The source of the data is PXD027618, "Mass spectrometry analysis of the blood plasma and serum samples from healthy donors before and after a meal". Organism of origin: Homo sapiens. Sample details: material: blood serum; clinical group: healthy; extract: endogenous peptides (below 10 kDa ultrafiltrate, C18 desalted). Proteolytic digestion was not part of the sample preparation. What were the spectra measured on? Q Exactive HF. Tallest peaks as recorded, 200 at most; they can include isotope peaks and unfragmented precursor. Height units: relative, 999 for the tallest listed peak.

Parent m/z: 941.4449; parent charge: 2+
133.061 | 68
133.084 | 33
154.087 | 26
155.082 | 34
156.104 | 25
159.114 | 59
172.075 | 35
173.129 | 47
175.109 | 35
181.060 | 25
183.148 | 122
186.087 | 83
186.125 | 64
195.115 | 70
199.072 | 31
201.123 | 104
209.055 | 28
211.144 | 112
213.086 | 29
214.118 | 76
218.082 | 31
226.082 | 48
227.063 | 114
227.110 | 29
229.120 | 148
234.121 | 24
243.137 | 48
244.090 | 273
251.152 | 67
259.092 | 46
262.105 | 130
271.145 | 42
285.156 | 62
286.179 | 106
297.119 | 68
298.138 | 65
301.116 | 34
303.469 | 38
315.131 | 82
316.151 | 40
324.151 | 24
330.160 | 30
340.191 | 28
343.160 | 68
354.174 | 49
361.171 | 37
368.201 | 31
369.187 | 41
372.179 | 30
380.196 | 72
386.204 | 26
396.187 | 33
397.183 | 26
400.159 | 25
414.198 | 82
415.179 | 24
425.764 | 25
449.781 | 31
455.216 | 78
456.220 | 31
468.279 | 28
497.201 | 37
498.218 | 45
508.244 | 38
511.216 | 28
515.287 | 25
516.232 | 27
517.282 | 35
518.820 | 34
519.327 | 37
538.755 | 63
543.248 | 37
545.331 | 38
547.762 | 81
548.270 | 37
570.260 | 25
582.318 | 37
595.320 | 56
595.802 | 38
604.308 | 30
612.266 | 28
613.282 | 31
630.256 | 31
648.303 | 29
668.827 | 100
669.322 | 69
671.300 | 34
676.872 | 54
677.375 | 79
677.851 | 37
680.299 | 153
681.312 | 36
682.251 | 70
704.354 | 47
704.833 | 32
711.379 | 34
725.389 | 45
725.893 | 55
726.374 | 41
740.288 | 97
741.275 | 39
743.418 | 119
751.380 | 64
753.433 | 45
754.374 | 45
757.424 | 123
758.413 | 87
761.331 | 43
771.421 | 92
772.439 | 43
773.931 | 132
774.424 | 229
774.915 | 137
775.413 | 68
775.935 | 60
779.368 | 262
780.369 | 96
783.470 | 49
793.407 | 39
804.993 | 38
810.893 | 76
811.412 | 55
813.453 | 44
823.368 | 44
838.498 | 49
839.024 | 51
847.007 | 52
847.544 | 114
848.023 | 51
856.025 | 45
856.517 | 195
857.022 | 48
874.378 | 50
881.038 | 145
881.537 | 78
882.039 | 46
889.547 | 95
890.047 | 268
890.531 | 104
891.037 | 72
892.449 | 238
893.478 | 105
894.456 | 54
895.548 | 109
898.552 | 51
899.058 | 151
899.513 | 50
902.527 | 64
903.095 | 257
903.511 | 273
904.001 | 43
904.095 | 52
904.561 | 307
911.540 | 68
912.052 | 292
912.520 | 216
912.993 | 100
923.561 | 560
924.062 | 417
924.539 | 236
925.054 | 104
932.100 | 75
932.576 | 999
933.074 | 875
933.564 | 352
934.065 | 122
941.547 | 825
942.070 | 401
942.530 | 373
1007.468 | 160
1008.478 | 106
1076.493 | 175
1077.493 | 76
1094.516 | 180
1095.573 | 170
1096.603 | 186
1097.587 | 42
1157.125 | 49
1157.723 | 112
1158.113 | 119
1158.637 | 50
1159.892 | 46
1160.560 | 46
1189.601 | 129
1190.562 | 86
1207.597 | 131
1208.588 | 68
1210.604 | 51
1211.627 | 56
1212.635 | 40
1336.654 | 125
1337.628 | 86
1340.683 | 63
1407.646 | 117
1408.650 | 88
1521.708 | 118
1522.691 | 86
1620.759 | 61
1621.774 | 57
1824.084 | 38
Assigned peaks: 244.09: y2-H2O, 779.37: b7, 892.45: b8, 1094.52: b10, 1076.49: b10-H2O, 1007.47: b9, 680.30: b6, 1207.60: b11, 262.11: y2, 1189.60: b11-H2O, 1336.65: b12, 1521.71: b14, 1008.48: b9 13C, 668.83: b12++, 780.37: b7 13C, 1190.56: b11-NH3, 414.20: int. EANV, 315.13: int. EQG, 547.76: b10++, 810.89: b15++, 1077.49: b10-H2O 13C, 380.20: b3, 669.32: b12++ 13C, 343.16: y3-H2O, 133.06: y1, 297.12: int. EQG-H2O, 251.15: b2, 298.14: int. IDS-H2O, 538.76: b10-H2O++, 285.16: int. ANV, 1620.76: b15, 1621.77: b15 13C, 704.35: b13++, 316.15: int. IDS, 508.24: b4, 361.17: y3, 301.12: int. QGD, 604.31: b11++
Ranking:
* IHEQGDVIDSIEANVEN [99%]
Mods: none
Chemical formula: C78H124N22O32
Error: +0.0 ppm
Cleavages seen: 14 of 16
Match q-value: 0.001
Protein's organism: Homo sapiens
Neutral mass: 1880.875 Da